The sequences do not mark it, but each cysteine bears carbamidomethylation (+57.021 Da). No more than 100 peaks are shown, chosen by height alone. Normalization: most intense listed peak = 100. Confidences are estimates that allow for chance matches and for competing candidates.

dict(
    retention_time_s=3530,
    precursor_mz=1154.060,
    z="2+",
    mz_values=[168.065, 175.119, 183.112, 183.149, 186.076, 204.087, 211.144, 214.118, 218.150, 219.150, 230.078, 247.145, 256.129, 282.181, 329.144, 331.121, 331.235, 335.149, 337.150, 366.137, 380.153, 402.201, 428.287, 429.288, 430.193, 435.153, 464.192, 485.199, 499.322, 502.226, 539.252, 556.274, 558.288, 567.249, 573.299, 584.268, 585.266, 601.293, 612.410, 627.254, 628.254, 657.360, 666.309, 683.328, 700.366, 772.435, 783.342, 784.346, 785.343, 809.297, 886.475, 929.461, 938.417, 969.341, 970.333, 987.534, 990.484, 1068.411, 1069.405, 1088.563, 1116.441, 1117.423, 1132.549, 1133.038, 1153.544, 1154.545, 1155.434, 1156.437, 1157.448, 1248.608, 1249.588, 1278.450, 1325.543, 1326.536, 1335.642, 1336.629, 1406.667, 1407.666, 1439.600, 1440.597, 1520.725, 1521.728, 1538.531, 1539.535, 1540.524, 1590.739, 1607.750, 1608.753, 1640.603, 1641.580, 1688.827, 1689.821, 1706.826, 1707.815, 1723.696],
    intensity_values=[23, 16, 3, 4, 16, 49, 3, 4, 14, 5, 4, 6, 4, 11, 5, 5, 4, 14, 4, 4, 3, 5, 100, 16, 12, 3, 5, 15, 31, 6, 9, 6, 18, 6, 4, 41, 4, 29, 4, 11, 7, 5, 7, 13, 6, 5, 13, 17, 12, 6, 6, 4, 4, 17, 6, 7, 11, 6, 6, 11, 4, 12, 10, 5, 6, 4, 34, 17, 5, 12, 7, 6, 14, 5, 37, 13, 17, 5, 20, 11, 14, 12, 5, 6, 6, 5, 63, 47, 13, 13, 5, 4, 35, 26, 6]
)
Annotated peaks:
218.150 → y2
331.235 → y3
428.287 → y4
499.322 → y5
612.410 → y6
772.435 → y7
886.475 → y8
987.534 → y9
1088.563 → y10
1248.608 → y11
1335.642 → y12
1406.667 → y13
1520.725 → y14
1607.750 → y15
1706.826 → y16
502.226 → b4
601.293 → b5
700.366 → b6
1590.739 → y15-NH3
1688.827 → y16-H2O
256.129 → b2-NH3
485.199 → b4-NH3
584.268 → b5-NH3
683.328 → b6-NH3
573.299 → a5
183.149 → PL-CO internal
211.144 → PL internal
214.118 → NV internal
230.078 → DN internal
282.181 → LAP internal
329.144 → DNV internal
430.193 → TDNV internal
429.288 → y4 isotope
585.266 → b5-NH3 isotope
1407.666 → y13 isotope
1521.728 → y14 isotope
1608.753 → y15 isotope
1689.821 → y16-H2O isotope
1707.815 → y16 isotope
Candidate peptides:
#1 K(+43.01)TDNVVSNASCTTNCLAPLAK, strong
Elemental formula: C93H159N29O35S2 | Explained intensity: 54% | Backbone bonds with an ion: 16 of 20 | Species: Dreissena polymorpha | Neutral mass: 2306.105 Da | Residues whose order the peaks leave open: K1-N4, A20-K21

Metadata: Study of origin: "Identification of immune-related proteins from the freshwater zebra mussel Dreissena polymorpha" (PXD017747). Organism(s): Dreissena polymorpha. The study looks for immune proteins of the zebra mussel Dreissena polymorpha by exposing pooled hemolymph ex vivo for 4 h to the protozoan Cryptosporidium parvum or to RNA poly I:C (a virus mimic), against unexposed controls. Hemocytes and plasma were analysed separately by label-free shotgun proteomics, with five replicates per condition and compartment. Digestion was done with trypsin. Instrument = Q Exactive HF.